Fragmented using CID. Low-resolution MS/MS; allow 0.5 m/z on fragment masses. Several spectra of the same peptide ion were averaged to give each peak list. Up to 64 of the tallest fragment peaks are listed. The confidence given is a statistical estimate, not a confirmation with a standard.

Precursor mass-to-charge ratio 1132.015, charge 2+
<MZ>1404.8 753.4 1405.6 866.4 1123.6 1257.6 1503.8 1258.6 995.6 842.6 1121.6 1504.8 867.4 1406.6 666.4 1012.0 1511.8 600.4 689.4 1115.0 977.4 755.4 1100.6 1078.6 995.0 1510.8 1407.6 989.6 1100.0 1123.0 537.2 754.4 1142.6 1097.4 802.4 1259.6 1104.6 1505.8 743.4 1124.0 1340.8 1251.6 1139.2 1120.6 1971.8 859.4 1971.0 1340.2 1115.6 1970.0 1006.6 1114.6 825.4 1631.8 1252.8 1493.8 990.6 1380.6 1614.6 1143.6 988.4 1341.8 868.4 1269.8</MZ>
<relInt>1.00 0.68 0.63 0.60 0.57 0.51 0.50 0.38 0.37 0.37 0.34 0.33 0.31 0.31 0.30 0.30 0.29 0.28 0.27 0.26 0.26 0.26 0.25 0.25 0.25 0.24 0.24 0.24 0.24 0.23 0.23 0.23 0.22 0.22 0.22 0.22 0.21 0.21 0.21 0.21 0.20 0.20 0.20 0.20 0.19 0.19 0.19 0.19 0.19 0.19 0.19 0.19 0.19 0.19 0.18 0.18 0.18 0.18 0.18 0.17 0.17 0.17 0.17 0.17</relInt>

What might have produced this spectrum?
- IQENFQVFDFELSEQDM(ox)K (0.99)

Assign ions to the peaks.
537.2,y4
666.4,y5
743.4,b6-NH3
753.4,y6
754.4,y6 isotope
842.6,b7-NH3
859.4,b7
866.4,y7
867.4,y7 isotope
988.4,b8-H2O
989.6,b8-NH3
990.6,b8-NH3 isotope
995.6,y8
1006.6,b8
1104.6,b9-NH3
1121.6,b9
1123.0,prec-H2O(2+)
1142.6,y9
1143.6,y9 isotope
1251.6,b10-NH3
1257.6,y10
1258.6,y10 isotope
1380.6,b11-NH3
1404.8,y11
1493.8,b12-NH3
1503.8,y12
1504.8,y12 isotope
1510.8,b12
1631.8,y13
1970.0,b16
1971.0,b16 isotope

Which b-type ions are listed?
b7, b8, b9, b12 and b16.